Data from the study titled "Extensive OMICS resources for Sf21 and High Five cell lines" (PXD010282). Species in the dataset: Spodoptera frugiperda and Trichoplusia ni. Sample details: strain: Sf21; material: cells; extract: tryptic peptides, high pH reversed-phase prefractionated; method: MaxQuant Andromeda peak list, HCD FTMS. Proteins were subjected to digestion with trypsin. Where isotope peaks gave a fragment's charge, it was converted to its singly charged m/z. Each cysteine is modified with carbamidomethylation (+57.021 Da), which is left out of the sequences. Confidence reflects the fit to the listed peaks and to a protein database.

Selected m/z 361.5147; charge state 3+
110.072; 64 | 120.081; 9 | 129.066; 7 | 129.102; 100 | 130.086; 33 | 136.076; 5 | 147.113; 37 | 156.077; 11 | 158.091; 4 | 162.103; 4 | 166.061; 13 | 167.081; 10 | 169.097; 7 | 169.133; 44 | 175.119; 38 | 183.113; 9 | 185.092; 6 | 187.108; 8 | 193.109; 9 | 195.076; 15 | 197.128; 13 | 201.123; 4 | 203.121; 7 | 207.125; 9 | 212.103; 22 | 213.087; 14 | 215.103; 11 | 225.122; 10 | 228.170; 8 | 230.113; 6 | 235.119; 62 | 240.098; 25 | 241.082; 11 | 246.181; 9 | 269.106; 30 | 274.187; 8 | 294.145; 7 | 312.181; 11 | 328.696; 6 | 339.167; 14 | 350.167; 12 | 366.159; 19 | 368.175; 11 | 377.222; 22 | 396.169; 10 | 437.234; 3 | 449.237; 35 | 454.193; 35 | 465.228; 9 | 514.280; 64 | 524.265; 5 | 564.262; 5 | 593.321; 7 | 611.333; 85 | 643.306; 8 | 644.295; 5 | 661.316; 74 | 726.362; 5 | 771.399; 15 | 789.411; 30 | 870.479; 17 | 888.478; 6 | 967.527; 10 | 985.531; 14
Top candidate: QEVDPHMVK
Match confidence: 0.99
Mods: none; Error: -0.3 ppm; Bonds covered: 6 of 8; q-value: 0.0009; Observed mass: 1081.522 Da; Residues the ladder does not order: Q1-V3
Matched peaks: imm. H (110.072) | y_1-H2O (129.102) | y_1-NH3 (130.086) | y_1 (147.113) | y_2-H2O (228.170) | a_2 (230.113) | b_2-H2O (240.098) | b_2-NH3 (241.082) | y_2 (246.181) | b_3-H2O (339.167) | int. PHM (366.159) | int. HMV (368.175) | y_3 (377.222) | b_4-H2O (454.193) | int. PHMV (465.228) | y_4 (514.280) | y_5 (611.333) | y_6 (726.362)